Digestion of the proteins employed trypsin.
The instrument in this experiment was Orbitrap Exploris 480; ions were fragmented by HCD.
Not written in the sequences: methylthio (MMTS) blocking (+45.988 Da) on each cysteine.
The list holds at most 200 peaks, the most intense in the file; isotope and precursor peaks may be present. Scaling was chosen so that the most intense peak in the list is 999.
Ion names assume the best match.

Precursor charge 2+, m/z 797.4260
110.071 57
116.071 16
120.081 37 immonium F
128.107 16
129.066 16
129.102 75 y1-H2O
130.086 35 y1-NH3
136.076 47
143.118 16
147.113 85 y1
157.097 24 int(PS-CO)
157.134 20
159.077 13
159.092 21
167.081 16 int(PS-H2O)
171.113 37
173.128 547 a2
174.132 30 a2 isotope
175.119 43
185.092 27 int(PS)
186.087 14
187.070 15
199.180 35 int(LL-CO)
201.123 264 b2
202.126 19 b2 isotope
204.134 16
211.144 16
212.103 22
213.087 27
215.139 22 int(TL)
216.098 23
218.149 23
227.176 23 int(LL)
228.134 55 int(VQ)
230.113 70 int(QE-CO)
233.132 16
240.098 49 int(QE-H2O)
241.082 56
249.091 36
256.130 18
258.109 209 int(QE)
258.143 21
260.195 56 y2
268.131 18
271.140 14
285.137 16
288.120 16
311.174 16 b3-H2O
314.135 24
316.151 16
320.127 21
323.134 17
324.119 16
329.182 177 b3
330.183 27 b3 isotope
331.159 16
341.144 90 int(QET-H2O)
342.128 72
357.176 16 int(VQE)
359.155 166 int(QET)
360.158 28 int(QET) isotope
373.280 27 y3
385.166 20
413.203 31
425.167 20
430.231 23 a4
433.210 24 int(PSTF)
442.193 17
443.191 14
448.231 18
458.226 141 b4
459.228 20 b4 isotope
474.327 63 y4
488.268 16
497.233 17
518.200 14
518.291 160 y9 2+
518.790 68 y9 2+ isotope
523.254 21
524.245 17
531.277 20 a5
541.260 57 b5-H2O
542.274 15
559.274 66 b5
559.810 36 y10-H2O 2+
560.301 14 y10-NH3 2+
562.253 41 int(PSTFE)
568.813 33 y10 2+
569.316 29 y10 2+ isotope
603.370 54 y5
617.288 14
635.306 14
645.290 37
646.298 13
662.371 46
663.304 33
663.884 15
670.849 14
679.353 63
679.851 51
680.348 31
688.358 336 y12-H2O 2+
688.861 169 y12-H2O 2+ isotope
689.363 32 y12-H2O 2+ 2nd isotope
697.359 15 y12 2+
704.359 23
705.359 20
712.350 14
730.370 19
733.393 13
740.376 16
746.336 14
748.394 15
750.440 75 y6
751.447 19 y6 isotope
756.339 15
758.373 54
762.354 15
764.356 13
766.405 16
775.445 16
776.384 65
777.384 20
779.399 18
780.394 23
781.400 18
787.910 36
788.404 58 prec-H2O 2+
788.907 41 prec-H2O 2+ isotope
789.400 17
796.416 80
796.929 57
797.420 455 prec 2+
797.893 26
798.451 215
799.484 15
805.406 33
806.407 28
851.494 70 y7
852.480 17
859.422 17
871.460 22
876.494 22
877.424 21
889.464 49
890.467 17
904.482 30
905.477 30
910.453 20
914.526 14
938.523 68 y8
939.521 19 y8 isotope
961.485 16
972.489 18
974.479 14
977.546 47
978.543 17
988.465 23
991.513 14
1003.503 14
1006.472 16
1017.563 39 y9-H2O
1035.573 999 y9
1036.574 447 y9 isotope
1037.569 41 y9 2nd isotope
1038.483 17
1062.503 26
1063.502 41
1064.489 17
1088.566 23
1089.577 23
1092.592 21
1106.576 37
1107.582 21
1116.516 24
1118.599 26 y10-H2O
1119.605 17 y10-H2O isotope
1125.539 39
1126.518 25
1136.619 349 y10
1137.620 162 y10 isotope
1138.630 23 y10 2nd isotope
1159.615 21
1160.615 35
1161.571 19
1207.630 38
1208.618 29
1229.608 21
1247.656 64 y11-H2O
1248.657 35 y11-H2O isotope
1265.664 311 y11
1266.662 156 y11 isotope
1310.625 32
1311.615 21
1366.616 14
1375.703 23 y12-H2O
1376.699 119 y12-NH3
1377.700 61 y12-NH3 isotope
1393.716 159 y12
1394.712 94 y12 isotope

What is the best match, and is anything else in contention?
TVQETPSTFETLLK 0.99

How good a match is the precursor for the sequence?
Theoretical m/z = 797.4222, thus error = +4.8 ppm.

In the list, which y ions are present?
y1, y2, y3, y4, y5, y6, y7, y8, y9, y10, y11 and y12.